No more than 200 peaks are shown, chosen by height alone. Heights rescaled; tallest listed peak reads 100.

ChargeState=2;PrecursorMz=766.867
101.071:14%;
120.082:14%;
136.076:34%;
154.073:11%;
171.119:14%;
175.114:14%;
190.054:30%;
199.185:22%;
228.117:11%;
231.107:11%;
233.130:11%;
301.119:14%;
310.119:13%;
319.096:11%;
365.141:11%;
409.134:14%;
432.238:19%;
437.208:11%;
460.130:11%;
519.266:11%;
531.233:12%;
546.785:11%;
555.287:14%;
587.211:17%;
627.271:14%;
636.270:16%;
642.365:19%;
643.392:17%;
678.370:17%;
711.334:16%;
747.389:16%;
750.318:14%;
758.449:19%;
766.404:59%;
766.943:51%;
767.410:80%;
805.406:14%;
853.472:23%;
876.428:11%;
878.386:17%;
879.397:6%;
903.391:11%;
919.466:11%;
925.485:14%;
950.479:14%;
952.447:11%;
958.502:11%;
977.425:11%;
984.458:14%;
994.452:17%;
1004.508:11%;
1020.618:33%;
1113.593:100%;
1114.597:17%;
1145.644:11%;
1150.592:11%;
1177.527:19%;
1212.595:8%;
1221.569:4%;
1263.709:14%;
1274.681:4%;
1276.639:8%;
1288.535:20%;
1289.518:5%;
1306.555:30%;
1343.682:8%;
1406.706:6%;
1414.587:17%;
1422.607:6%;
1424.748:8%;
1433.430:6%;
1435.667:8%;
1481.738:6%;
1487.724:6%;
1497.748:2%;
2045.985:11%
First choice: [Acetyl]-M[Oxidation]ETPYPNPISPTK
Confidence: 0.90
Competing matches: nothing close
Chemical formula: C68H105N15O23S; Intensity explained: 19%; Order not fixed by the main ion series: P4-Y5, P6-I9, S10-K13
What each peak is: y_4 = 432.24 | y_8 = 853.47 | y_10 = 1113.59 | y_12 = 1343.68 | b_1 = 190.05 | b_2 = 319.10 | Imm-Y = 136.08 | y_10 iso1 = 1114.60

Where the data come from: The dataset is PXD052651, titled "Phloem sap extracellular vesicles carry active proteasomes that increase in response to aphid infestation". Biological source: Cucumis melo var. momordica. Conditions of this sample: material: phloem sap extracellular vesicles. Digestion of the proteins employed trypsin. The spectra were recorded on TripleTOF 5600.